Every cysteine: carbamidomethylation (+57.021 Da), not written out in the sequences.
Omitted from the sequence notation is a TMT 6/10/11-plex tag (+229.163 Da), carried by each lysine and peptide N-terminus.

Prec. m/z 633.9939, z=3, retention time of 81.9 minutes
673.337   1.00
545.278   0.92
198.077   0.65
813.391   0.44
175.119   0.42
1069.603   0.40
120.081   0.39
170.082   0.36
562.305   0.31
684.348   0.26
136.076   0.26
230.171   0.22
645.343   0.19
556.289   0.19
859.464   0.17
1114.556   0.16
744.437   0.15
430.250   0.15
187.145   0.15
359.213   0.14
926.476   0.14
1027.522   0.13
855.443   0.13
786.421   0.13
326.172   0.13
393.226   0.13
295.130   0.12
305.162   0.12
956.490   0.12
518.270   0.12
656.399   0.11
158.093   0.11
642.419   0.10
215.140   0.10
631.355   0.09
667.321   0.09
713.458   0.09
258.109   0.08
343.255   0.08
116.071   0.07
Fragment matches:
* 673.337 = b4
* 545.278 = b3
* 813.391 = y6
* 175.119 = y1
* 120.081 = Imm-F
* 684.348 = y5
* 136.076 = Imm-Y
* 230.171 = cleaved tag
* 645.343 = a4
* 556.289 = y4
* 1114.556 = y9
* 430.250 = b2
* 187.145 = int TL-CO
* 359.213 = b1
* 926.476 = y7
* 1027.522 = y8
* 855.443 = b6-H2O
* 786.421 = b5
* 393.226 = y3
* 305.162 = y2-NH3
* 956.490 = b7-H2O
* 158.093 = y1-NH3
* 215.140 = int TL
* 667.321 = y5-NH3
* 258.109 = int EQ
Peptide: EADQLSTLEQYAFR - 99%
PTMs: only the fixed ones; Elemental formula: C81[13C]4H131N20[15N]O28; Matched intensity: 68%; Bond coverage: 12 of 13; Stretches of unproven order: A12-F13

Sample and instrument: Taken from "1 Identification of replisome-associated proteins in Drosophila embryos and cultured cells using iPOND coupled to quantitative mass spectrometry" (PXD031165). Derived from Drosophila melanogaster. Experimental condition: extract: iPOND streptavidin pull-down of EdU-labelled nascent chromatin; multiplexed conditions: EdU pulse and thymidine chase replicates. The digesting enzyme was trypsin. Fragmentation was carried out by HCD.